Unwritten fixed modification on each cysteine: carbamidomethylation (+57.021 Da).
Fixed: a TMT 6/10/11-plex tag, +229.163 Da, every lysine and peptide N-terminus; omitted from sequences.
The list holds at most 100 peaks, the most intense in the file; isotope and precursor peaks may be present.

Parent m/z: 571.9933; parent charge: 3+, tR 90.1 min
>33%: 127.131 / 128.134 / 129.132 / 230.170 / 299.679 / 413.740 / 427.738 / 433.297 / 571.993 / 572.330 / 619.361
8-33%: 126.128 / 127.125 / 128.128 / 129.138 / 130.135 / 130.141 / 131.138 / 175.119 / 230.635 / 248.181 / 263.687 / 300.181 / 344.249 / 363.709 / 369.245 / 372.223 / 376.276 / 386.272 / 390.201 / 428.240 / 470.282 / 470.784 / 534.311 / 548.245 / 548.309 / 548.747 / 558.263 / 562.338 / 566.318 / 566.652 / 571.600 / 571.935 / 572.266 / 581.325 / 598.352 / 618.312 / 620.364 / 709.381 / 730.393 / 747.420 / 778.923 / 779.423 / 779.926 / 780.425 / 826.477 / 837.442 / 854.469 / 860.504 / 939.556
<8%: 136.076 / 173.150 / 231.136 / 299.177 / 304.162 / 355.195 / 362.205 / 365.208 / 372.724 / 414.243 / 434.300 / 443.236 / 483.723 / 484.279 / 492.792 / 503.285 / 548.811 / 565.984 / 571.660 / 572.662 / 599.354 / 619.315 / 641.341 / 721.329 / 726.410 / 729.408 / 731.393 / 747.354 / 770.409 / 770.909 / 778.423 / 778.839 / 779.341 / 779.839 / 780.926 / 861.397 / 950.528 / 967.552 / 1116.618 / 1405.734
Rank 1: RPDQQLQGEGK
Confidence in the match: 99%
Could also be: n/a
Mods: only the fixed ones
Elemental formula: C67[13C]8H126N20[15N]2O23
Error: +0.3 ppm
Explained intensity: 66%
Bond coverage: 9 of 10
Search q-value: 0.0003
Source protein: SERPINE1 mRNA-binding protein 1 (SERBP1, Q8NC51)
Organism: Homo sapiens
Observed mass: 1712.958 Da
Order not shown by the fragments: P2-D3
Ion assignments: 126.128 [reporter ion], 127.125 [reporter ion], 127.131 [reporter ion], 128.128 [reporter ion], 128.134 [reporter ion], 129.132 [reporter ion], 129.138 [reporter ion], 130.135 [reporter ion], 130.141 [reporter ion], 131.138 [reporter ion], 230.170 [tag ion], 299.679 [b3^2+], 300.181 [b3^2+ M+1], 355.195 [b4-17^2+], 363.709 [b4^2+], 365.208 [y5-18^2+], 376.276 [y1], 386.272 [b1], 427.738 [b5^2+], 428.240 [b5^2+ M+1], 433.297 [y2], 434.300 [y2 M+1], 484.279 [b6^2+], 548.309 [b7^2+], 548.811 [b7^2+ M+1], 562.338 [y3], 566.318 [precursor-17^3+], 566.652 [precursor-17^3+ M+1], 571.993 [precursor^3+], 572.330 [precursor^3+ M+1], 572.662 [precursor^3+ M+2], 581.325 [b3-17], 598.352 [b3], 599.354 [b3 M+1], 619.361 [y4], 620.364 [y4 M+1], 641.341 [b9^2+], 709.381 [b4-17], 726.410 [b4], 729.408 [y5-18], 730.393 [y5-17], 731.393 [y5-17 M+1], 747.420 [y5], 826.477 [a5], 837.442 [b5-17], 854.469 [b5], 860.504 [y6], 939.556 [a6], 950.528 [b6-17], 967.552 [b6], 1116.618 [y8]

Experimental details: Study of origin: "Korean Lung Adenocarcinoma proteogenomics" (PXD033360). Taxonomy: Homo sapiens. Digestion protease: trypsin. The measurements used Q Exactive as the mass spectrometer and HCD for fragmentation.